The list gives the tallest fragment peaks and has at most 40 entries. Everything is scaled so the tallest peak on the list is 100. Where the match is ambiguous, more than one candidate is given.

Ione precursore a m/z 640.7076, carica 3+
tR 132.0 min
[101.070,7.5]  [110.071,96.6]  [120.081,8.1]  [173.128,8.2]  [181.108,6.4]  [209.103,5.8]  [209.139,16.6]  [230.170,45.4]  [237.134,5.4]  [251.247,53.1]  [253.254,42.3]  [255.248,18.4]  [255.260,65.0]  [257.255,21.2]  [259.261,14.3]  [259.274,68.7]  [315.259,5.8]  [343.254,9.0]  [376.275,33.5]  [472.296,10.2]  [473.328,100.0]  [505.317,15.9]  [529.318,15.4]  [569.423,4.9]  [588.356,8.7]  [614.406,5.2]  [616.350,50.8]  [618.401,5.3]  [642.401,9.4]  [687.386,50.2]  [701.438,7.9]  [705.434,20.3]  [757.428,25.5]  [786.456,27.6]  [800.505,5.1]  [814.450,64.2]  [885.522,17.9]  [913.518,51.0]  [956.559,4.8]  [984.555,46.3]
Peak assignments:
376.275: y(1) +K[+229.1629]
505.317: y(2) +E
618.401: y(3) +L
705.434: y(4) +S
616.350: b(4)
687.386: b(5) +A
786.456: b(6) +V
800.505: y(5)-H2O
473.328: a(3)
588.356: a(4)
101.070: imm Q
230.170: intact tag
Candidate peptides:
1. [+229.1629]-TGLDAVQTSISLEK[+229.1629] 99%
Modifications: a TMT 6/10/11-plex tag on the N-terminus and a TMT 6/10/11-plex tag on K14
Chemical formula: C78[13C]8H148N18[15N]2O28
Theoretical neutral mass: 1919.0981 Da
Share of listed intensity explained: 34%
Source protein: Ferritin (MGAL_10B059733, A0A8B6CCH6)
Location: 93-106
Measured neutral mass: 1919.101 Da

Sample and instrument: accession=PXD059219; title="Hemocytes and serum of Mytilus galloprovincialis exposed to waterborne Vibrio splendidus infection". Species: Mytilus galloprovincialis. Conditions of this sample: run type: fraction series; material: hemocytes; tmt mix: 5 control and 5 Vibrio splendidus infected pools; fraction: high pH fraction 5. Proteolysis was carried out with trypsin. Acquisition instrument: LTQ Orbitrap Elite.